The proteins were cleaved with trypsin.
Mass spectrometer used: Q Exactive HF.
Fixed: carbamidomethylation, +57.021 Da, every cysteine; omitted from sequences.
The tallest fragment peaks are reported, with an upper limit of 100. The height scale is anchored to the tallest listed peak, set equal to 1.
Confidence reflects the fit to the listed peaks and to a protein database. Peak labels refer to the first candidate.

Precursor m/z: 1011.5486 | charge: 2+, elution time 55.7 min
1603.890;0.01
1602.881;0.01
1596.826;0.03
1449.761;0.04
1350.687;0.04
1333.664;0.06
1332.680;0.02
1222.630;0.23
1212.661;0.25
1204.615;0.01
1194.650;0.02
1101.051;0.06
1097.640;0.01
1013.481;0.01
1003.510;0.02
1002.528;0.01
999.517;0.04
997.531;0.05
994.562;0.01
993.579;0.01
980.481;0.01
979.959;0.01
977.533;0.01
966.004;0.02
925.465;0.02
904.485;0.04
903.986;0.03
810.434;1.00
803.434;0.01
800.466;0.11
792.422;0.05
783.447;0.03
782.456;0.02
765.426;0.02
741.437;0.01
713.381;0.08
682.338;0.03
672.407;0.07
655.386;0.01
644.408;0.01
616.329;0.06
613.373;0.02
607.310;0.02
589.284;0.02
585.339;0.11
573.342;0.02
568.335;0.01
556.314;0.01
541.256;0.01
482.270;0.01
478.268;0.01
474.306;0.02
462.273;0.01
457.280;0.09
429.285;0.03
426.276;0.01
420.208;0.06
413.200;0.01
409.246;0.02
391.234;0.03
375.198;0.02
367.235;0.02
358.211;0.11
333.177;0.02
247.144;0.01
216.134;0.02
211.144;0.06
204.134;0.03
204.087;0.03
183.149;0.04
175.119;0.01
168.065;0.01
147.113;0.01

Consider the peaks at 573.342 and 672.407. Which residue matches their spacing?
A gap of 99.065 fits valine (V), residue mass 99.068.

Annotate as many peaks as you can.
147.113 [y(1) +K], 204.134 [y(2) +G], 333.177 [y(3) +E], 420.208 [y(4) +S], 616.329 [y(6) +PV], 713.381 [y(7) +P], 810.434 [y(8) +P], 925.465 [y(9) +D], 1222.630 [y(12) +PLS], 1350.687 [y(13) +Q], 1449.761 [y(14) +V], 1596.826 [y(15) +F], 903.986 [y(17)^2 +PI], 216.134 [b(2) +SK], 573.342 [b(5) +PIF], 672.407 [b(6) +V], 800.466 [b(7) +Q], 1097.640 [b(10) +PLS], 1212.661 [b(11) +D], 1602.881 [b(15)], 792.422 [y(8)-H2O], 1204.615 [y(12)-H2O], 1332.680 [y(13)-H2O], 1333.664 [y(13)-NH3], 409.246 [b(4)-NH3], 556.314 [b(5)-NH3], 655.386 [b(6)-NH3], 782.456 [b(7)-H2O], 993.579 [b(9)-NH3], 1194.650 [b(11)-H2O], 644.408 [a(6)], 183.149 [int. PI-CO], 211.144 [int. PI], 247.144 [int. FV], 358.211 [int. PIF], 391.234 [int. PPPV], 413.200 [int. PLSD], 457.280 [int. PIFV], 478.268 [int. PPPVS], 585.339 [int. PIFVQ], 607.310 [int. PLSDPP], 904.485 [y(17)^2 13C], 1603.890 [b(15) 13C]

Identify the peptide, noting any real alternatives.
SKPIFVQPLSDPPPVSEGK, 99%